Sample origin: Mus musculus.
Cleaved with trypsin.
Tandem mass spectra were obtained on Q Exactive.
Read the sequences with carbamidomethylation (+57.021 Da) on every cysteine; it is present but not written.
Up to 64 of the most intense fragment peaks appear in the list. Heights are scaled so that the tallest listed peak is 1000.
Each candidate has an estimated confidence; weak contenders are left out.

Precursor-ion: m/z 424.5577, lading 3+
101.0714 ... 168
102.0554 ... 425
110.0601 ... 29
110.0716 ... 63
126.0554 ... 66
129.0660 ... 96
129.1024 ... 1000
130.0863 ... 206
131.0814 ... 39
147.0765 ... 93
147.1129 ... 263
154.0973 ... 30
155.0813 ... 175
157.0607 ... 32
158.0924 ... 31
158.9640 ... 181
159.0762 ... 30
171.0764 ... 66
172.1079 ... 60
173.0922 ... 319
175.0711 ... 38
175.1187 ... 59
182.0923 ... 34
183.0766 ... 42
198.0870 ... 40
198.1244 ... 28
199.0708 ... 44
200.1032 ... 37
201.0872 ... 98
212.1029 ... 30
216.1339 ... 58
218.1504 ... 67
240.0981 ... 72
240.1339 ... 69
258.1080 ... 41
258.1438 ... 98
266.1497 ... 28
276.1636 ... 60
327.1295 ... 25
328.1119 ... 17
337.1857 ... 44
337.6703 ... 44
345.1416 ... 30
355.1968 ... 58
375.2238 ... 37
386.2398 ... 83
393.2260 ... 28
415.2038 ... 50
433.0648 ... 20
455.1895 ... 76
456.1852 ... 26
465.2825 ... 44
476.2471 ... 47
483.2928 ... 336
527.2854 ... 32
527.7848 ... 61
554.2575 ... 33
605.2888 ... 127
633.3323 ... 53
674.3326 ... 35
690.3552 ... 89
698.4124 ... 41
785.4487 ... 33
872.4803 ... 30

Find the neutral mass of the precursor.
1270.651 Da, i.e. (m/z − 1.00728) × 3.

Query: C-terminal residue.
K (lysine).

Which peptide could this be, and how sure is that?
AEQASSSKPPAAK [99%]

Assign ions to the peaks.
129.1024 y1-H2O | 102.0554 imm(E) | 483.2928 y5 | 173.0922 a2 | 147.1129 y1 | 130.0863 y1-NH3 | 101.0714 imm(Q) | 201.0872 b2 | 386.2398 y4 | 240.1339 internal-PAA | 218.1504 y2 | 527.7848 y11-NH3^2+ | 337.1857 internal-PPAA | 183.0766 b2-H2O | 698.4124 y7 | 785.4487 y8 | 527.2854 y11-H2O^2+ | 872.4803 y9 | 266.1497 internal-PPA | 393.2260 y8^2+

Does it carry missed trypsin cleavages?
No.

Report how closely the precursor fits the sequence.
The calculated value is m/z 424.5579, and the resulting error is -0.4 ppm.

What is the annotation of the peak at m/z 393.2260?
For m/z 393.2260, the assignment is y8^2+: the last 8 residues (SSKPPAAK), charge 2+.